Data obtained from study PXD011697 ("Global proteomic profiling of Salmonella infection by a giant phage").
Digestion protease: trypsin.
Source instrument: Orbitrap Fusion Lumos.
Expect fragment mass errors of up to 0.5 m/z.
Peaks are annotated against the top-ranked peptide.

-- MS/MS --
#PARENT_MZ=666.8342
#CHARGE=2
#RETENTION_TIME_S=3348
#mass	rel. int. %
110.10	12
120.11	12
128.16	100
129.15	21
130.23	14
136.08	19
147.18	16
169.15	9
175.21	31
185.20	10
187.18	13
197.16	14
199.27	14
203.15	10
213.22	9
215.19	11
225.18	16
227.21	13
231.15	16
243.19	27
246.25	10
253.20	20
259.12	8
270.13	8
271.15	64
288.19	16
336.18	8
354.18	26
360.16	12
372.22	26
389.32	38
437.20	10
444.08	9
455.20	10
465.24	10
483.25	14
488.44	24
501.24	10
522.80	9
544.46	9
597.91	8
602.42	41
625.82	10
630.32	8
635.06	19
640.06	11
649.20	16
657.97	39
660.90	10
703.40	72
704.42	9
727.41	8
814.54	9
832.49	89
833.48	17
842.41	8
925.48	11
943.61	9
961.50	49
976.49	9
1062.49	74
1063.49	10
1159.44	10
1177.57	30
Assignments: a1 = 128.16, y1 = 175.21, a2 = 243.19, b2-H2O = 253.20, y2-H2O = 270.13, b2 = 271.15, y2 = 288.19, b3-H2O = 354.18, b3 = 372.22, y3 = 389.32, b4-H2O = 483.25, y4 = 488.44, b4 = 501.24, y5 = 602.42, b5 = 630.32, precursor-H2O²⁺ = 657.97, y6 = 703.40, y6 isotope = 704.42, y7 = 832.49, y7 isotope = 833.48, y8 = 961.50, y9 = 1062.49, y9 isotope = 1063.49, y10 = 1177.57
Candidates, best first: {"[+42.0106]-LDTEETNVTLR": "highly likely"}
Formula: C55H93N15O23 | Calculated monoisotopic mass: 1331.6569 Da | Error: -2.3 ppm | Intensity explained: 65% | Backbone bonds with an ion: 10 of 10 | Residues whose order the peaks leave open: none